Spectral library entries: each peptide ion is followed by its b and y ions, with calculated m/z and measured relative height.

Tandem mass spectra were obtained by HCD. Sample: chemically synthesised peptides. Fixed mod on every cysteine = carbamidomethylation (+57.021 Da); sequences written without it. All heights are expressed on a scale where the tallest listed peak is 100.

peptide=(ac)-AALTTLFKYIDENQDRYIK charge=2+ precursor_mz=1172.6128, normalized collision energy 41
147.113,4 = y(1)
185.092,58 = b(2)
260.197,2 = y(2)
298.176,100 = b(3)
399.224,21 = b(4)
423.260,5 = y(3)
500.271,3 = b(5)
579.361,41 = y(4)
613.356,1 = b(6)
694.388,6 = y(5)
822.447,7 = y(6)
936.490,14 = y(7)
1051.582,2 = b(9)
1065.532,34 = y(8)
1180.559,12 = y(9)
1293.643,14 = y(10)
1456.707,24 = y(11)
1584.802,10 = y(12)
1731.870,6 = y(13)
1844.954,2 = y(14)
1946.002,1 = y(15)

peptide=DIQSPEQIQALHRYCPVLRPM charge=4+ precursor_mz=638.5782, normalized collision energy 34
150.058,18 = y(1)
229.118,36 = b(2)
247.111,10 = y(2)
357.177,15 = b(3)
444.209,6 = b(4)
516.296,5 = y(4)
585.317,6 = y(14)^3+
596.310,24 = y(9)^2+
628.003,5 = y(15)^3+
664.839,33 = y(10)^2+
671.017,8 = y(16)^3+
703.368,90 = y(17)^3+
712.417,22 = y(6)
721.381,35 = y(11)^2+
732.379,51 = y(18)^3+
756.900,59 = y(12)^2+
769.067,45 = b(19)^3+
820.929,100 = y(13)^2+
872.448,5 = y(7)
877.471,64 = y(14)^2+
941.501,48 = y(15)^2+
1006.022,32 = y(16)^2+
1035.511,4 = y(8)
1054.548,48 = y(17)^2+
1098.064,4 = y(18)^2+

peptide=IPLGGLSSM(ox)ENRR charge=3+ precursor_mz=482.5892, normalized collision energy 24
211.144,24 = b(2)
533.259,7 = y(9)^2+
561.770,97 = y(10)^2+
618.312,100 = y(11)^2+
666.838,100 = y(12)^2+

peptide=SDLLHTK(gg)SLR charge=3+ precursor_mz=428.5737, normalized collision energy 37
175.119,30 = y(1)
203.066,20 = b(2)
288.203,7 = y(2)
316.150,4 = b(3)
375.235,28 = y(3)
428.243,44 = y(6)^2+
484.785,7 = y(7)^2+
617.373,31 = y(4)
718.421,100 = y(5)
855.480,56 = y(6)
968.564,9 = y(7)

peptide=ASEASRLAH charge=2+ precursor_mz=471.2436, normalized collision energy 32
156.077,100 = y(1)
159.076,12 = b(2)
227.114,8 = y(2)
327.688,8 = y(6)^2+
392.209,9 = y(7)^2+
435.725,22 = y(8)^2+
583.331,17 = y(5)
602.289,7 = b(6)
654.368,33 = y(6)
715.373,14 = b(7)
783.411,25 = y(7)
786.410,31 = b(8)
870.443,10 = y(8)

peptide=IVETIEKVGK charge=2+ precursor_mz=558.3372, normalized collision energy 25
147.113,3 = y(1)
204.134,8 = y(2)
213.160,59 = b(2)
303.203,4 = y(3)
342.202,12 = b(3)
387.740,2 = y(7)^2+
431.298,8 = y(4)
443.250,22 = b(4)
452.261,32 = y(8)^2+
501.795,32 = y(9)^2+
556.334,2 = b(5)
560.340,18 = y(5)
673.424,13 = y(6)
685.377,2 = b(6)
774.472,34 = y(7)
813.472,2 = b(7)
903.515,100 = y(8)
912.540,5 = b(8)
969.562,3 = b(9)
1002.583,10 = y(9)

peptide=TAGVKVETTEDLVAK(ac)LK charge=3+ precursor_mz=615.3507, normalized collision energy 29
147.113,17 = y(1)
173.092,39 = b(2)
230.114,12 = b(3)
260.197,17 = y(2)
329.182,7 = b(4)
430.302,23 = y(3)
501.340,93 = y(4)
556.345,7 = b(6)
566.280,33 = b(11)^2+
600.408,100 = y(5)
622.822,4 = b(12)^2+
685.388,15 = b(7)
713.492,23 = y(6)
758.435,14 = y(13)^2+
786.436,15 = b(8)
828.519,43 = y(7)
836.480,20 = y(15)^2+
887.483,12 = b(9)
957.562,19 = y(8)
1131.553,50 = b(11)
1244.637,5 = b(12)

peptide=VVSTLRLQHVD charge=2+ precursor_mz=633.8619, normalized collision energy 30
199.144,27 = b(2)
233.113,13 = y(2)
286.176,3 = b(3)
370.172,21 = y(3)
449.279,3 = b(8)^2+
498.231,3 = y(4)
500.308,3 = b(5)
517.809,100 = b(9)^2+
534.793,26 = y(9)^2+
567.343,36 = b(10)^2+
584.328,18 = y(10)^2+
611.315,3 = y(5)
656.409,5 = b(6)
767.416,6 = y(6)
769.493,6 = b(7)
880.500,8 = y(7)
897.552,55 = b(8)
981.548,7 = y(8)
1034.611,22 = b(9)
1068.580,60 = y(9)
1167.648,2 = y(10)

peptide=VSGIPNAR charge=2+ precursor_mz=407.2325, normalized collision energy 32
175.119,28 = y(1)
187.108,11 = b(2)
229.130,6 = y(4)^2+
244.129,8 = b(3)
246.156,3 = y(2)
360.199,4 = y(3)
457.252,100 = y(4)
570.336,4 = y(5)
627.357,44 = y(6)
714.389,59 = y(7)

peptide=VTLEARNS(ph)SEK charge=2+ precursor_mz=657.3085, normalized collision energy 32
147.113,88 = y(1)
201.123,100 = b(2)
276.155,26 = y(2)
363.187,26 = y(3)
436.187,10 = y(7)^2+
443.250,11 = b(4)
557.250,31 = y(9)^2+
607.774,42 = y(10)^2+
670.388,21 = b(6)
784.431,22 = b(7)
871.367,22 = y(7)
1000.410,20 = y(8)
1113.494,37 = y(9)
1214.541,9 = y(10)